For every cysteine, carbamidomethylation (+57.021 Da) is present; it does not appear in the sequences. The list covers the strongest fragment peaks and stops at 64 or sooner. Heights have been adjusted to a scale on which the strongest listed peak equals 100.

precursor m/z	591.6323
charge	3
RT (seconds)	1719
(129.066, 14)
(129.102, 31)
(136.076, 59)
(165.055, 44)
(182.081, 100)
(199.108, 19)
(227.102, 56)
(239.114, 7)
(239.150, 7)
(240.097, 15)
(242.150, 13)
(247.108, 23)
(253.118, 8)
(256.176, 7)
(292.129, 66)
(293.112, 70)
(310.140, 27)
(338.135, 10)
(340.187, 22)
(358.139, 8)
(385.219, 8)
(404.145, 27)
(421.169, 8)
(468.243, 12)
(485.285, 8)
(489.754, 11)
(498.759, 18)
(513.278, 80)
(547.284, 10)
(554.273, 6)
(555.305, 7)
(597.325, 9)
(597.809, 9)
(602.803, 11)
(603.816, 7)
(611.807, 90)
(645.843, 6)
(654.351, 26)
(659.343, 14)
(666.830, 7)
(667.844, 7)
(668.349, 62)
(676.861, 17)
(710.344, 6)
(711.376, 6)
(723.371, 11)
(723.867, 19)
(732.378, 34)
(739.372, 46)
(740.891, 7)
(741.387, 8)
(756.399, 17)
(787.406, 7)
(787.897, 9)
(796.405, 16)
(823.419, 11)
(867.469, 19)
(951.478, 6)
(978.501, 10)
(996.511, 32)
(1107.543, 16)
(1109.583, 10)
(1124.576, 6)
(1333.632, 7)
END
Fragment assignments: 182.081 is y(1) +Y, 310.140 is y(2) +Q, 256.176 is b(2) +VR, 385.219 is b(3) +E, 513.278 is b(4) +Q, 739.372 is b(6) +PE, 867.469 is b(7) +K, 996.511 is b(8) +E, 498.759 is b(8)(2+), 547.284 is b(9)(2+) +P, 611.807 is b(10)(2+) +E, 668.349 is b(11)(2+) +L, 732.378 is b(12)(2+) +Q, 796.405 is b(13)(2+) +Q, 292.129 is y(2)-H2O, 293.112 is y(2)-NH3, 421.169 is y(3)-NH3, 239.150 is b(2)-NH3, 978.501 is b(8)-H2O, 489.754 is b(8)-H2O(2+), 602.803 is b(10)-H2O(2+), 659.343 is b(11)-H2O(2+), 723.371 is b(12)-H2O(2+), 723.867 is b(12)-NH3(2+), 787.406 is b(13)-H2O(2+), 787.897 is b(13)-NH3(2+), 485.285 is a(4), 711.376 is a(6), 199.108 is internal PE-CO, 227.102 is internal PE, 242.150 is internal LQ, 340.187 is internal PEL, 468.243 is internal PELQ, 136.076 is imm. Y
Potential peptides:
1. VREQPEKEPELQQY 99%
PTMs: none
Formula: C77H121N21O27
Calculated mass: 1771.8741 Da
Precursor mass error: +0.6 ppm
Intensity explained: 72%
Bonds covered: 11 of 13
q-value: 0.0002
Protein: Eukaryotic translation initiation factor 3 subunit A (EIF3A, Q14152)
Observed mass: 1771.875 Da
Order taken from the database: V1-R2, P5-E6

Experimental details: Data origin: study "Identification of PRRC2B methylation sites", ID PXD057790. The origin of the sample is Homo sapiens. The protease used was chymotrypsin. Acquisition details: instrument Q Exactive, fragmentation HCD.